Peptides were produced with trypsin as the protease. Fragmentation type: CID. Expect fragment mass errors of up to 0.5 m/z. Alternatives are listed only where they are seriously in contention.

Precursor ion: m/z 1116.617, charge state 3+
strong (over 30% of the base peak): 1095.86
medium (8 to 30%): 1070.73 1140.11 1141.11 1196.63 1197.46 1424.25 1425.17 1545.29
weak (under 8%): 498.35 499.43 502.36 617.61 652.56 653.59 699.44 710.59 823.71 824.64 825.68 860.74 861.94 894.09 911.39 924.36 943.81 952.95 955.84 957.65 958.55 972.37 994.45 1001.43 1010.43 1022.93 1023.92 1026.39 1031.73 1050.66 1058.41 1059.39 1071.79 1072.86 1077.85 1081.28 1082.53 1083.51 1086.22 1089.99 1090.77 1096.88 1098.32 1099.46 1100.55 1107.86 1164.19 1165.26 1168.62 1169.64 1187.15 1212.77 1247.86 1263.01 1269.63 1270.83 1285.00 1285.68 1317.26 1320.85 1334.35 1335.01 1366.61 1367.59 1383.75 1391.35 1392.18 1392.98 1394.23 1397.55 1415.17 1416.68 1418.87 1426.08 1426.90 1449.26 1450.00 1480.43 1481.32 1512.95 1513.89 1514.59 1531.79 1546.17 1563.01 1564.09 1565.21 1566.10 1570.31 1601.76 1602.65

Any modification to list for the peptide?
Yes, the following: oxidation on M17.

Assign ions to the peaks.
502.36 y4; 957.65 y9; 1070.73 y10; 498.35 b4; 1563.01 b14; 1140.11 b20^2+; 1196.63 b21^2+; 1424.25 b26^2+; 1545.29 b28^2+; 958.55 y9 M+1; 1564.09 b14 M+1

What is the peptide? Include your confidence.
RLIDIVNPTPQTVDALM(+15.99)RLDLPSGVDIEIK 99%

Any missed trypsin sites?
2, namely after R1 and R18.

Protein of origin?
Small ribosomal subunit protein uS10 (rpsJ, P21471), residues 72 to 101.

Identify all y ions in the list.
y4, y9 and y10.